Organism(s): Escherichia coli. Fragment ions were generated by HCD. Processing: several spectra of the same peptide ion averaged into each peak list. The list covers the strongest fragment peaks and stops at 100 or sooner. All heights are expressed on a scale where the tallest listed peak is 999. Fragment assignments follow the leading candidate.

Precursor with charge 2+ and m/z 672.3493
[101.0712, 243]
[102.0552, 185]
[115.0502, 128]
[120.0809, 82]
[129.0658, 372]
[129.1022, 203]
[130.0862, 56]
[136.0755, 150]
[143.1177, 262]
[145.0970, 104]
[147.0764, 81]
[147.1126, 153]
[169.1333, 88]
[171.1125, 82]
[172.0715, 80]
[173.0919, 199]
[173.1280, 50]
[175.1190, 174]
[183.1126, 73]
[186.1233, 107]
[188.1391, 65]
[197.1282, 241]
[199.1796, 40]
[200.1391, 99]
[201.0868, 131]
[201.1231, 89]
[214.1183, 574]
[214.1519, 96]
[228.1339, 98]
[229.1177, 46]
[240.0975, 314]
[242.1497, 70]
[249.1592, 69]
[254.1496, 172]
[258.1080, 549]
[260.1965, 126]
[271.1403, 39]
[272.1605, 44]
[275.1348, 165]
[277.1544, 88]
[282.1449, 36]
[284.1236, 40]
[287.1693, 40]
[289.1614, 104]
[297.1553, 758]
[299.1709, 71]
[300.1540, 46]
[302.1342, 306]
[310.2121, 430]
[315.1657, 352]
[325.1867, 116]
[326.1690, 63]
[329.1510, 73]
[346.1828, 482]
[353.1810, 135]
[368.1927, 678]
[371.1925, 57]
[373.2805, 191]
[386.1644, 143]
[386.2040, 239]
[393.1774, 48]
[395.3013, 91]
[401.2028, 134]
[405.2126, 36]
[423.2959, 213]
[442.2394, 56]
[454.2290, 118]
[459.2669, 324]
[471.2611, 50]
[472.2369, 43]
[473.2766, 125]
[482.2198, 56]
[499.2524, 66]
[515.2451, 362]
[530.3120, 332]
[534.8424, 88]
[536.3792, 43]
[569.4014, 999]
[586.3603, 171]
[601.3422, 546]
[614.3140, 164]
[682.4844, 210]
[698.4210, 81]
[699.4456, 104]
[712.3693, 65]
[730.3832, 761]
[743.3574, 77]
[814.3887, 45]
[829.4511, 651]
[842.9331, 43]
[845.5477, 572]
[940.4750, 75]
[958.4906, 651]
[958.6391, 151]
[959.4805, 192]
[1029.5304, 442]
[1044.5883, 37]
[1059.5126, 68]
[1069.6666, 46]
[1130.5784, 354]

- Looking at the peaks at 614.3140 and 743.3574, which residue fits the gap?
  That is a gap of 129.0434, so it matches glutamate (E) (residue mass 129.0426).

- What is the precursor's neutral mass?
  The expression (m/z − 1.00728) × 2 evaluates to 1342.684 Da.

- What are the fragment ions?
  730.3832 -> y(7)+ | 297.1553 -> b(3)-H2O+ | 368.1927 -> b(4)-H2O+ | 829.4511 -> y(8)+ | 958.4906 -> y(9)+ | 214.1183 -> b(2)+ | 601.3422 -> y(6)+ | 346.1828 -> y(3)+ | 1029.5304 -> y(10)+ | 515.2451 -> b(5)+ | 1130.5784 -> y(11)+ | 315.1657 -> b(3)+ | 459.2669 -> y(4)+ | 302.1342 -> int. TAE | 143.1177 -> int. LG-CO | 386.2040 -> b(4)+ | 173.0919 -> int. TA | 959.4805 -> y(9)+ M+1 | 102.0552 -> Imm-E | 175.1190 -> y(1)+ | 254.1496 -> int. VTA-H2O | 614.3140 -> b(6)+ | 401.2028 -> int. VTAE | 201.0868 -> int. AE | 115.0502 -> b(1)+ | 186.1233 -> a(2)+ | 289.1614 -> y(2)+ | 145.0970 -> int. TA-CO | 201.1231 -> int. VT | 171.1125 -> int. LG | 172.0715 -> int. GN | 743.3574 -> b(7)+ | 940.4750 -> y(9)-H2O+ | 183.1126 -> int. VT-H2O | 242.1497 -> int. ALG | 712.3693 -> y(7)-H2O+ | 371.1925 -> int. VEAA | 442.2394 -> y(4)-NH3+ | 173.1280 -> int. VT-CO | 229.1177 -> int. EV | 300.1540 -> int. AEV | 814.3887 -> b(8)+ | 272.1605 -> int. VTA | 284.1236 -> int. TAE-H2O | 287.1693 -> a(3)+ | 282.1449 -> int. AEV-H2O

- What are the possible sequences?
  [Carbamyl]-AVTAEVEAALGNR
Estimated confidence: firm

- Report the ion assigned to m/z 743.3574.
  The identity of the m/z 743.3574 peak is b(7)+: the first 7 residues (AVTAEVE), charge 1+.

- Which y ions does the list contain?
  y1, y2, y3, y4, y6, y7, y8, y9, y10 and y11.